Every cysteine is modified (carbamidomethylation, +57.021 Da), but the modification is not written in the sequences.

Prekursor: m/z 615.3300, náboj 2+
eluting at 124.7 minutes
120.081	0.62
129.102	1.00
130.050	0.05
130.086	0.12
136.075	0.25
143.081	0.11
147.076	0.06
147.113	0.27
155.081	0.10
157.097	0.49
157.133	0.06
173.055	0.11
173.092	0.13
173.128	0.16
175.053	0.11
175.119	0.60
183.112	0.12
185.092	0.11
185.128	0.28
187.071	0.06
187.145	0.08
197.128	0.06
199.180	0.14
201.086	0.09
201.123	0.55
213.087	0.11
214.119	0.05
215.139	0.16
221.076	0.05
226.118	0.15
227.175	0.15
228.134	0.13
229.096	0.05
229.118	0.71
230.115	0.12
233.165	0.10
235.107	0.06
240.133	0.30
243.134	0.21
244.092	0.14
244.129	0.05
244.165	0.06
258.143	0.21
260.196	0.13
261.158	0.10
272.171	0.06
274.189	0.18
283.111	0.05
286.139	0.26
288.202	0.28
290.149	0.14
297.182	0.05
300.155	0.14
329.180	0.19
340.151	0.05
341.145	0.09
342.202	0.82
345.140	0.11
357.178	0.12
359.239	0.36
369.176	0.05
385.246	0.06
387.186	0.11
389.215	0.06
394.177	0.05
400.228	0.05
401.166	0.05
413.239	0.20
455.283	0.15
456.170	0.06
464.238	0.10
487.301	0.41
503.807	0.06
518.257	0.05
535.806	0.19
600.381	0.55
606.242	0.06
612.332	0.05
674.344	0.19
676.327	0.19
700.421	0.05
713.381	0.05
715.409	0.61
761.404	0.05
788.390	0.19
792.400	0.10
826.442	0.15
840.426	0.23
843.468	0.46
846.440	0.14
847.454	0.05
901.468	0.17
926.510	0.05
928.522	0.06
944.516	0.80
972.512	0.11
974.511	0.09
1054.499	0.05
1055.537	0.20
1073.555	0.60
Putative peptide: [+43.0058]-IETQDIQALR
Confidence: highly likely
Runners-up: none close
Modified residues: carbamylation on the N-terminus
Formula: C51H88N16O19
Error: +3.5 ppm
Neutral mass: 1228.645 Da
Fragment annotation: {"175.119": "y1", "288.202": "y2", "359.239": "y3", "487.301": "y4", "600.381": "y5", "715.409": "y6", "843.468": "y7", "944.516": "y8", "1073.555": "y9", "157.097": "b1", "286.139": "b2", "387.186": "b3", "1055.537": "b9", "826.442": "y7-NH3", "926.510": "y8-H2O", "369.176": "b3-H2O", "129.102": "a1", "258.143": "a2", "345.140": "TQD internal", "357.178": "QDI internal"}

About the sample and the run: Sample organism: Homo sapiens. Sample conditions: run type: fraction series; strain: HEK293; material: cells; dose: 250 µg peptide; fraction: 01. The digest was prepared with trypsin. How were the ions fragmented? By HCD.